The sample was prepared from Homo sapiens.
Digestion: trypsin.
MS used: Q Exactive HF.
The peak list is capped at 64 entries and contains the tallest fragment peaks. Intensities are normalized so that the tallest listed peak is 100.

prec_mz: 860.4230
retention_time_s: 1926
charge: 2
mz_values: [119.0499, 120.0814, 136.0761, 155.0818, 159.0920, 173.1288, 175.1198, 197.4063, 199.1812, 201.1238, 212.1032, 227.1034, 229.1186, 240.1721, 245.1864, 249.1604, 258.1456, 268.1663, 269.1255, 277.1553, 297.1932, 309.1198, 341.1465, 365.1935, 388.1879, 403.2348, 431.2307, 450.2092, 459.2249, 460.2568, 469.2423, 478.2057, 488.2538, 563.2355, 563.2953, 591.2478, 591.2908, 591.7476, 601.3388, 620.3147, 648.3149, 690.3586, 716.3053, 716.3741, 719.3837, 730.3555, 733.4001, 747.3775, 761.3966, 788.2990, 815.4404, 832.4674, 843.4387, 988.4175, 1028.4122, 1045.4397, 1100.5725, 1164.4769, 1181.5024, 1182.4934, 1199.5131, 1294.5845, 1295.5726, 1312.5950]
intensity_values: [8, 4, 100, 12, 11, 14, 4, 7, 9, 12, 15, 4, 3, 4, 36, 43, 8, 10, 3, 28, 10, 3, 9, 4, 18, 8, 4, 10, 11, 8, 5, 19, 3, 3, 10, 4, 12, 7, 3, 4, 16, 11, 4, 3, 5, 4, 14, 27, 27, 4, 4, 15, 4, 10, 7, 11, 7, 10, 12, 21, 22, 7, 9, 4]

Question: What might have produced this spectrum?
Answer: SLGPNSC(cam)SANGPGLYLI, firm, 99%

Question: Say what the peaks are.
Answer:
136.0761 imm. Y
245.1864 y(2)
1199.5131 b(13)
1182.4934 b(13)-NH3
212.1032 internal GPG
173.1288 a(2)
1181.5024 b(13)-H2O
201.1238 b(2)
1045.4397 b(11)
268.1663 internal LGP
988.4175 b(10)
1295.5726 b(14)-NH3
258.1456 b(3)
1294.5845 b(14)-H2O
1028.4122 b(11)-NH3
469.2423 b(5)
431.2307 internal PGLY
716.3053 b(7)
1312.5950 b(14)
269.1255 internal GPN

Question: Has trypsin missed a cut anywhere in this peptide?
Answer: It has none.

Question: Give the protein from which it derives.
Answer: Hemopexin (HPX, P02790), residues 412 to 428.